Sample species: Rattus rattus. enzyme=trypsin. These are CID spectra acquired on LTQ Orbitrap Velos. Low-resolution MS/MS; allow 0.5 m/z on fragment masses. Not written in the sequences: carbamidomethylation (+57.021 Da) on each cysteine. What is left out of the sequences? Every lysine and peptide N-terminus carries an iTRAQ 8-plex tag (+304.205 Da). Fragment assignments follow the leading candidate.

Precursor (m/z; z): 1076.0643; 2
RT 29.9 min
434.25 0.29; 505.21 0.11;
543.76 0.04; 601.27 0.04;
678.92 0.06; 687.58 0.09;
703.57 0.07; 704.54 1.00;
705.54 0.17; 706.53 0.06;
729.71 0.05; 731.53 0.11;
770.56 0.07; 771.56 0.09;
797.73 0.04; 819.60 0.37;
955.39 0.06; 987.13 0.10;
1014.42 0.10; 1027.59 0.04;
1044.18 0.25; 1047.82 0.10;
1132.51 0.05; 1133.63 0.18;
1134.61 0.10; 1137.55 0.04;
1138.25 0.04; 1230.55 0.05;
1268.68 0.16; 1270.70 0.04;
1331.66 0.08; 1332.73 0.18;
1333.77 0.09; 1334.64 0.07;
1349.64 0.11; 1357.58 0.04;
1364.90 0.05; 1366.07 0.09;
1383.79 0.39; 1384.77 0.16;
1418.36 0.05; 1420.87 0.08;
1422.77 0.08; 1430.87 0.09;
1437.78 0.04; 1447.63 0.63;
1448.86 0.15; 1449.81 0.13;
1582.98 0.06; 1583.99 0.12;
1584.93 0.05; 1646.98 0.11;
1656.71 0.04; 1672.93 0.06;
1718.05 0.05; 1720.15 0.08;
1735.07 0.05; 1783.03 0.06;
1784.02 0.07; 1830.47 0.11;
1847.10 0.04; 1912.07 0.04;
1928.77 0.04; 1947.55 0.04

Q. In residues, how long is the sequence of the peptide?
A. Number of residues: 13.

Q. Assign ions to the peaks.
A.
b1+	434.25
b2+	505.21
y3-NH3+	687.58
a4+	703.57
y3+	704.54
y3+ 13C	705.54
b4+	731.53
y4+	819.60
y6+	1047.82
b9+	1332.73
b9+ 13C	1333.77
y9+	1420.87
b10+	1447.63
y11+	1646.98
y12+	1718.05

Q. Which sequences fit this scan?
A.
#1 EAPEPM[Oxidation]ELDDPKR - confident, 99%